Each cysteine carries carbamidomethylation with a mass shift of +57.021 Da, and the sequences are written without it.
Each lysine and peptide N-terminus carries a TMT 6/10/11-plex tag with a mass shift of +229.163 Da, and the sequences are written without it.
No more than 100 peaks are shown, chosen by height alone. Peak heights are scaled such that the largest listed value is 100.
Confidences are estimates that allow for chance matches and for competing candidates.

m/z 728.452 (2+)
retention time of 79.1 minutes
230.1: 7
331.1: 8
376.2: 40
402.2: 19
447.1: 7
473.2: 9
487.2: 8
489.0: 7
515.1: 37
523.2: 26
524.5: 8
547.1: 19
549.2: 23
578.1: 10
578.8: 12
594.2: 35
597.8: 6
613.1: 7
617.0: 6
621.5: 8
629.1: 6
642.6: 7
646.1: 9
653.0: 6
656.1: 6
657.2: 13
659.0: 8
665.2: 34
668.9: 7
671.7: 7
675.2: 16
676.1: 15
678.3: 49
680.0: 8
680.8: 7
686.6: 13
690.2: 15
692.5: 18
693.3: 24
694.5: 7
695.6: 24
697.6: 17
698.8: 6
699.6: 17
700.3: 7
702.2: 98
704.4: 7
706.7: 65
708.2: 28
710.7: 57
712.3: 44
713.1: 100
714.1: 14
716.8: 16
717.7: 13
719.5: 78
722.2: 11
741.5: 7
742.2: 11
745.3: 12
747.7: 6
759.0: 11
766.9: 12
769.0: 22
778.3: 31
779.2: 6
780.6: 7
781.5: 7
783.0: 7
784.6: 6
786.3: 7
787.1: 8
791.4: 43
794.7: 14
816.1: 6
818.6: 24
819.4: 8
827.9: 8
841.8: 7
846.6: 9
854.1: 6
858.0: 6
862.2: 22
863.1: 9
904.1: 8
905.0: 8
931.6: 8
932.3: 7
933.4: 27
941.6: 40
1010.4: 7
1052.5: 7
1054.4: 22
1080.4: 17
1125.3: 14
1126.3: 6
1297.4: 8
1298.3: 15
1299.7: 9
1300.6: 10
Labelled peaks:
- y1, 376.2
- y2, 523.2
- y3, 594.2
- y4, 665.2
- y5, 778.3
- y6, 941.6
- y7, 1054.4
- y8, 1125.3
- b1, 331.1
- b2, 402.2
- b3, 515.1
- b4, 678.3
- b5, 791.4
- b6, 862.2
- b7, 933.4
- b8, 1080.4
- a3, 487.2
- a8, 1052.5
- precursor-H2O++, 719.5
- y5 13C, 779.2
- b6 13C, 863.1
- y8 13C, 1126.3
Rank 1: TALYLAAFK, probability 0.99
Chemical formula: C65[13C]8H116N12[15N]2O16
Calculated mass: 1454.8903 Da
Intensity explained: 34%
Cleavages seen: 8 of 8
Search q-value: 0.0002
Source protein: Serine/threonine-protein phosphatase 6 regulatory ankyrin repeat subunit B (Ankrd44, B2RXR6)
Residues the ladder does not order: none

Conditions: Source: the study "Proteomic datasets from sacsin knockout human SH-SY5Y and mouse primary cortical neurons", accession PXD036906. The sample was obtained from Mus musculus. The proteins underwent trypsin digestion. Acquired with CID fragmentation. Fragment masses are of low resolution, good to about 0.5 m/z.